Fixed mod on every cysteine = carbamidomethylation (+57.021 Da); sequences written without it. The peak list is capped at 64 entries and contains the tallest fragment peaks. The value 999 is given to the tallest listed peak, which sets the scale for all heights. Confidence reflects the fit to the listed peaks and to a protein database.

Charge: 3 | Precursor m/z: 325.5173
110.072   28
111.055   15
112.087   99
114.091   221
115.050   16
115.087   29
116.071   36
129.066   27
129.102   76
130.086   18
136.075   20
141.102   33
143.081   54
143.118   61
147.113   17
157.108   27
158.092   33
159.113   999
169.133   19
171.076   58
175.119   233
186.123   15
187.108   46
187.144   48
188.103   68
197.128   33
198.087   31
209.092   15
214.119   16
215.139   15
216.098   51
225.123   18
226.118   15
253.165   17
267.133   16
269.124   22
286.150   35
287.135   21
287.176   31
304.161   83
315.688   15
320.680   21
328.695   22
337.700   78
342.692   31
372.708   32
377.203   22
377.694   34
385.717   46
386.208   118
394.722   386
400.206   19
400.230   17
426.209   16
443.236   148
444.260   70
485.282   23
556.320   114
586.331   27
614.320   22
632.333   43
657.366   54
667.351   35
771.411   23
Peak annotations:
ion	m/z
Imm-R-NH3	112.09
y1-H2O	157.11
y1-NH3	158.09
a2	159.11
y1	175.12
internal-VN-CO	186.12
b2	187.11
internal-TL-CO	187.14
internal-NT-CO	188.10
internal-TL-H2O	197.13
internal-NT-H2O	198.09
internal-VN	214.12
internal-TL	215.14
internal-NT	216.10
y2-H2O	286.15
y2-NH3	287.14
y4²⁺	287.18
y2	304.16
y5-H2O²⁺	328.70
y5²⁺	337.70
y6-H2O²⁺	385.72
y6-NH3²⁺	386.21
y6²⁺	394.72
y3-NH3	443.24
y7²⁺	444.26
internal-NTLR	485.28
y4-NH3	556.32
y5-NH3	657.37
y6-NH3	771.41
Candidate: SVNTLRER, 99%
Mods: none | Elemental formula: C39H71N15O14 | Matched intensity: 72% | Backbone bonds with an ion: 6 of 7 | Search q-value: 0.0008 | Protein: Apolipoprotein E (APOE, F6VBP9) | Protein positions: 188-195 | Neutral mass: 973.530 Da

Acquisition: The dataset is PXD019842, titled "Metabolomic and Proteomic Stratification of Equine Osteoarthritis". The sample was obtained from Equus caballus. The sample: material: synovial fluid; extract: ProteoMiner depleted. The digestion used trypsin. Instrument: Q Exactive.